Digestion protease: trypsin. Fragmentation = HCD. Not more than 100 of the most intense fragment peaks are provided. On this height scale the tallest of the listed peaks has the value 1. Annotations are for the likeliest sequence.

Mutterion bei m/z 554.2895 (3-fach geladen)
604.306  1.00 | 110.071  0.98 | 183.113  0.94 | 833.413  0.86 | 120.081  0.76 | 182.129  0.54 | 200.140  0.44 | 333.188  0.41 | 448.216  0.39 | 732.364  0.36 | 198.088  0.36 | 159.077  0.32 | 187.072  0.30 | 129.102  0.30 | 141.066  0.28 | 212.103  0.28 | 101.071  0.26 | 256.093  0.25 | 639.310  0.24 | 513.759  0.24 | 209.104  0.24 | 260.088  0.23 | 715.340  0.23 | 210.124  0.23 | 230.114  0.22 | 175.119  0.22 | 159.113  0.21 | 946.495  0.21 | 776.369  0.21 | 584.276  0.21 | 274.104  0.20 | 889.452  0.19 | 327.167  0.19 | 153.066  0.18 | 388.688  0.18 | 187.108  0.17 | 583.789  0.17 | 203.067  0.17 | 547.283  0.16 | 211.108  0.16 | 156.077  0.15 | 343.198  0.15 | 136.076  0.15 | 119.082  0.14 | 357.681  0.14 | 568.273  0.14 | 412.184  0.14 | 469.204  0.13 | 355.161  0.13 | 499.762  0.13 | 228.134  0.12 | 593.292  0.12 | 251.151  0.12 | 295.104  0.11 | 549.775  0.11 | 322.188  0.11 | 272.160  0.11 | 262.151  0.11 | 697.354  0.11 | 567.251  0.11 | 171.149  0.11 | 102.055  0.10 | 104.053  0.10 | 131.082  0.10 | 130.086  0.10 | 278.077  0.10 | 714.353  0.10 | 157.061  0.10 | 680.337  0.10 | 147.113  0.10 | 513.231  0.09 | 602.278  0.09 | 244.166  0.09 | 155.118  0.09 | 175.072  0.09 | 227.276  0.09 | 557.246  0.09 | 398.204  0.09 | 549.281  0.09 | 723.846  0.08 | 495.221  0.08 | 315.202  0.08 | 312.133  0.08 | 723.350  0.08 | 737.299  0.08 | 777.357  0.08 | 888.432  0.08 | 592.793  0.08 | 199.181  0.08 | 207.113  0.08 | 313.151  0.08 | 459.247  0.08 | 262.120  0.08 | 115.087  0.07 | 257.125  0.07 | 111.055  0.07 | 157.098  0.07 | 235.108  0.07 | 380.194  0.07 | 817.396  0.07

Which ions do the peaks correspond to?
101.07 imm Q, 159.08 a2, 175.12 y1, 187.07 b2, 212.10 internal ASA-H2O, 230.11 internal ASA, 256.09 b3-H2O, 262.15 y2, 272.16 internal SAL, 274.10 b3, 333.19 y3, 343.20 internal ITQ, 355.16 b4-H2O, 357.68 y7-H2O++, 448.22 y4, 513.23 b6-H2O, 547.28 y5, 602.28 b7, 604.31 y6, 697.35 b8-H2O, 714.35 y7-H2O, 715.34 y7-NH3, 732.36 y7, 833.41 y8, 946.50 y9

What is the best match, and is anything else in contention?
1. ADSVASALITQGVDASR | confident, 99%

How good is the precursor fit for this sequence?
The error is +2.3 ppm, given a calculated m/z of 554.2882.

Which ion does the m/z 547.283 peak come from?
For m/z 547.283, the assignment is y5: the last 5 residues (VDASR), charge 1+.

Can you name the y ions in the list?
y1, y2, y3, y4, y5, y6, y7, y8 and y9.